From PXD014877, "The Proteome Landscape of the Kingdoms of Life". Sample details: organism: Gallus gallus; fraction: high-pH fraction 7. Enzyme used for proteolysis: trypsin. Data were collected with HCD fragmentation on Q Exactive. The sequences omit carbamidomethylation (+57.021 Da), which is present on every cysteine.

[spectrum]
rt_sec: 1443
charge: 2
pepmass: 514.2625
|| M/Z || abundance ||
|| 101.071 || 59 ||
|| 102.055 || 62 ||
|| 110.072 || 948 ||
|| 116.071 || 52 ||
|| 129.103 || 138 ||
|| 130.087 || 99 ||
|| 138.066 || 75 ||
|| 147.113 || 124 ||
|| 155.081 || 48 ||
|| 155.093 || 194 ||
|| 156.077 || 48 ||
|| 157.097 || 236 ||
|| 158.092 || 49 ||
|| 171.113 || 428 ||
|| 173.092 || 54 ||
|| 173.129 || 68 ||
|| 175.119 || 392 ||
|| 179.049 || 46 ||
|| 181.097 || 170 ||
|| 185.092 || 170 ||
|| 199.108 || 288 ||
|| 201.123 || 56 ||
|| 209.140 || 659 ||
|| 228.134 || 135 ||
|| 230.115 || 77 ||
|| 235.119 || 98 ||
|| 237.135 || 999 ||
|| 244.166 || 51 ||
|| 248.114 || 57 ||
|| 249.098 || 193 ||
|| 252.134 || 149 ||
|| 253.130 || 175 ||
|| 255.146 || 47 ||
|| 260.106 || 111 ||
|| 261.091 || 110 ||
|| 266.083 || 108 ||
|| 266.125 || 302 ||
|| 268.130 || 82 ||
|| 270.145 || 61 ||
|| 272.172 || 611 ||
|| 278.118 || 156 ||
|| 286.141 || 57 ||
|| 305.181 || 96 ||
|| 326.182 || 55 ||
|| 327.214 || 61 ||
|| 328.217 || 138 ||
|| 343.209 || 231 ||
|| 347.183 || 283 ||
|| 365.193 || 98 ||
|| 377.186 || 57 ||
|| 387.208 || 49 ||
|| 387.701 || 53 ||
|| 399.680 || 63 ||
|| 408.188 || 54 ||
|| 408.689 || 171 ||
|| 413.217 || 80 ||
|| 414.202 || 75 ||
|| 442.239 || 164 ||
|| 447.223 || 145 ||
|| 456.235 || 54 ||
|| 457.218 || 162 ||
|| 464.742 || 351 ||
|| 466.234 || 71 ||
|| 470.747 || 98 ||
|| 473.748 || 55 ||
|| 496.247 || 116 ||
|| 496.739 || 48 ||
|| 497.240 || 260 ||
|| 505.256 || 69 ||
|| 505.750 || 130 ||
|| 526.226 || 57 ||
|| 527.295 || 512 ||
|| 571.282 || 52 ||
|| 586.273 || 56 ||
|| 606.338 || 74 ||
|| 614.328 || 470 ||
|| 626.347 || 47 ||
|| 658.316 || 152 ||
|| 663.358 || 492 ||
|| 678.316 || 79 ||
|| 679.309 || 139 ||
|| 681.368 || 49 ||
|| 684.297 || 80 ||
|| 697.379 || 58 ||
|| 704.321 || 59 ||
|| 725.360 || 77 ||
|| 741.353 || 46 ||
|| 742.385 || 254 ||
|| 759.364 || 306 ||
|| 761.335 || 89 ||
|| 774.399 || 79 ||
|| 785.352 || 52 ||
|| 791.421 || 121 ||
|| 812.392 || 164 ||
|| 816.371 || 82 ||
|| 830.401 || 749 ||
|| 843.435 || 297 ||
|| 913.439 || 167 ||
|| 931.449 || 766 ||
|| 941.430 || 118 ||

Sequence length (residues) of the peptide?
The peptide is 10 residues long.

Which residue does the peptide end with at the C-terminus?
R, that is, arginine.

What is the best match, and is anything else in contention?
SPTQSPSPAR
Certainty: almost certain, 99%
Runners-up: none close

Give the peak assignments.
y1: 175.12
y3: 343.21
y5: 527.30
y6: 614.33
y7: 742.39
y8: 843.44
y9^2: 470.75
b2: 185.09
b3: 286.14
b4: 414.20
y1-NH3: 158.09
y3-NH3: 326.18
y4-NH3: 413.22
y5-H2O^2: 255.15
y7-NH3: 725.36
b3-H2O: 268.13
a2: 157.10
precursor-H2O^2: 505.26
precursor-NH3^2: 505.75
Q immonium: 101.07

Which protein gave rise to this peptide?
Serine/arginine repetitive matrix protein 1 (SRRM1, Q5ZMJ9, Gallus gallus), residues 780 to 789.

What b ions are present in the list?
b2, b3 and b4.

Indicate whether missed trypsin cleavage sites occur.
Missed cleavages: none.

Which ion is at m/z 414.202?
m/z 414.202 corresponds to b4, i.e. the first 4 residues (SPTQ), charge 1+.